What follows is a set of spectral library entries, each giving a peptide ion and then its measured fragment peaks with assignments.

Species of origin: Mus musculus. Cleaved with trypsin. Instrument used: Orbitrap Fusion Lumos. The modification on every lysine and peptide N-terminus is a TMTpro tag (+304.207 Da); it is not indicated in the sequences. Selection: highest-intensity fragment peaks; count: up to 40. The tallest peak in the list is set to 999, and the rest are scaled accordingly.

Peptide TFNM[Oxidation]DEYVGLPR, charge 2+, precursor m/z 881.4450
124.086 110
136.075 59 imm. Y
175.118 57 y1
230.170 132
255.144 198 y2-NH3
272.171 132 y2
305.214 115 cleaved tag
406.262 162 b1
434.257 70
442.276 103 y4
451.319 153
468.277 93
505.293 60
525.332 79 a2
553.330 64 b2
639.377 90 a3
667.373 98 b3
704.408 166 y6
758.419 86
807.456 111
833.450 460 y7
854.420 89
865.436 111 b5-CH4SO
902.472 57
948.476 85 y8
958.531 118
994.478 101 b6-CH4SO
1015.552 203
1128.635 65
1145.554 70 y10-CH4SO
1292.624 122 y11-CH4SO
1313.631 65 b9-CH4SO
1393.675 66
1468.717 68
1519.723 64
1536.742 222
1537.744 468
1626.848 80
1680.860 66
1697.877 999
Estimated probability: 0.99

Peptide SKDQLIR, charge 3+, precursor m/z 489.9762
158.092 62 y1-NH3
175.118 446 y1
230.170 141
233.179 45
271.176 52 y2-NH3
288.202 38 y2
305.213 72 cleaved tag
321.208 52
392.245 37 b1
419.256 75
433.272 55
462.297 54
511.333 44 y4-H2O
529.344 752 y4
590.361 32
633.404 34
644.369 41 y5
653.890 477
778.436 38
782.449 55
824.547 47 b2
939.572 455 b3
1067.630 353 b4
1128.612 42
1134.640 42
1145.634 270
1147.634 369
1152.719 110 a5
1153.656 317
1155.664 313
1157.672 493
1163.698 54 b5-NH3
1173.630 45
1180.715 348 b5
1181.652 79
1183.657 84
1235.733 37
1238.747 100
1293.786 154 b6
1307.773 999
Estimated probability: 0.99